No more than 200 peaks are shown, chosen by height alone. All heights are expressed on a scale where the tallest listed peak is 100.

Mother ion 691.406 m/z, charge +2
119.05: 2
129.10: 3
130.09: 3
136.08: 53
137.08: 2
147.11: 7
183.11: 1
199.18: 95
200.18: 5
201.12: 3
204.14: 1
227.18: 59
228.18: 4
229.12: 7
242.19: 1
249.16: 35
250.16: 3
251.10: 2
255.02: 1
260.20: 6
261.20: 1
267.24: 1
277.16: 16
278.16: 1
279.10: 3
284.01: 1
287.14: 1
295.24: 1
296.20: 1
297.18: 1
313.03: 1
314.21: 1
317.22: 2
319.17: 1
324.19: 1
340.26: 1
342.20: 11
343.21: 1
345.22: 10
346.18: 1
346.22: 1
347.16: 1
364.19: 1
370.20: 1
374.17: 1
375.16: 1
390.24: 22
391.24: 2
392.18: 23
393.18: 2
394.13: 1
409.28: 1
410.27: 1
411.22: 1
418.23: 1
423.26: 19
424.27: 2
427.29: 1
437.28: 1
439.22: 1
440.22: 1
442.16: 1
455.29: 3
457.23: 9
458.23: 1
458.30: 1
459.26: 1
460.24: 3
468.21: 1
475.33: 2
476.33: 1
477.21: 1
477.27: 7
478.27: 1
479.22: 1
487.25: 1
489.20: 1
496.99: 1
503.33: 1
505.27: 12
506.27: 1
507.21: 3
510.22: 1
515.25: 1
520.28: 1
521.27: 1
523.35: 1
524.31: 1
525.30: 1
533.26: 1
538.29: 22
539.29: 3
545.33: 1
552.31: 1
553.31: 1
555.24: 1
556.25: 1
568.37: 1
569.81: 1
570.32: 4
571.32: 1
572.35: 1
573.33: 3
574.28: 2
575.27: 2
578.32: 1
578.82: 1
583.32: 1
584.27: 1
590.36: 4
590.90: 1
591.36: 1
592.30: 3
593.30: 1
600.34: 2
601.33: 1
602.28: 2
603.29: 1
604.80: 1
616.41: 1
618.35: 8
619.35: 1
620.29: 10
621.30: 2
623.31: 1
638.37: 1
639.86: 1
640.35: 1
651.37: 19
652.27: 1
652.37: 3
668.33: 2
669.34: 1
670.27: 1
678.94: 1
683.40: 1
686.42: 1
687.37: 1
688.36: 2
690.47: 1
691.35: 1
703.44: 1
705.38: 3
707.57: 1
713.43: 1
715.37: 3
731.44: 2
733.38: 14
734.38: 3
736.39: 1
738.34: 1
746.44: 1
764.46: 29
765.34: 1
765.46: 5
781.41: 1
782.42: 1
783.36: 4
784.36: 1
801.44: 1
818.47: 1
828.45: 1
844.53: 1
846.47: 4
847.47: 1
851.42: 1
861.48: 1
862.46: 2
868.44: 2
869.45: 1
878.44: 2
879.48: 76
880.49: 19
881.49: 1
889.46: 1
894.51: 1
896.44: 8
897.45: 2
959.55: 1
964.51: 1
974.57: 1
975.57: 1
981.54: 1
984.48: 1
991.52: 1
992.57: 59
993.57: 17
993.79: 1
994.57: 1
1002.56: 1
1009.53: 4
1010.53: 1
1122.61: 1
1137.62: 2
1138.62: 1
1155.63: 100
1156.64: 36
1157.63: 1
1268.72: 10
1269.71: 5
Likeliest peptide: LLYLDLLDYLK
Match confidence: very high, 99%
Theoretical neutral mass: 1380.7905 Da
Backbone bonds with an ion: 10 of 10
Source protein: Coiled-coil domain-containing protein 183 (CCDC183, Q5T5S1)
Residues: 170-180
Taxon: Homo sapiens
Precursor neutral mass: 1380.797 Da
Residues the ladder does not order: none
Interpreted peaks:
129.10	y1-H2O
130.09	y1-NH3
136.08	immonium Y
137.08	immonium Y isotope
147.11	y1
199.18	a2
200.18	a2 isotope
201.12	internal-LD-CO
227.18	b2
228.18	b2 isotope
229.12	internal-LD
242.19	y2-H2O
249.16	internal-LY-CO
250.16	internal-LY-CO isotope
251.10	internal-DY-CO
260.20	y2
261.20	y2 isotope
277.16	internal-LY
278.16	internal-LY isotope
279.10	internal-DY
342.20	internal-LDL
343.21	internal-LDL isotope
390.24	b3
391.24	b3 isotope
392.18	internal-YLD
393.18	internal-YLD isotope
423.26	y3
424.27	y3 isotope
455.29	internal-LDLL
457.23	internal-DLLD
458.23	internal-DLLD isotope
475.33	a4
476.33	a4 isotope
503.33	b4
505.27	internal-LYLD
506.27	internal-LYLD isotope
520.28	y4-H2O
521.27	y4-NH3
538.29	y4
539.29	y4 isotope
569.81	y9-NH3^2
578.32	y9^2
578.82	y9^2 isotope
590.36	a5
591.36	a5 isotope
600.34	b5-H2O
618.35	b5
619.35	b5 isotope
651.37	y5
652.37	y5 isotope
703.44	a6
713.43	b6-H2O
731.44	b6
746.44	y6-H2O
764.46	y6
765.46	y6 isotope
844.53	b7
861.48	y7-H2O
862.46	y7-NH3
879.48	y7
880.49	y7 isotope
881.49	y7 2nd isotope
959.55	b8
992.57	y8
993.57	y8 isotope
1122.61	b9
1137.62	y9-H2O
1138.62	y9-H2O isotope
1155.63	y9
1156.64	y9 isotope
1157.63	y9 2nd isotope
1268.72	y10
1269.71	y10 isotope

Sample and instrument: Sample species: Homo sapiens. Ion dissociation was performed by HCD.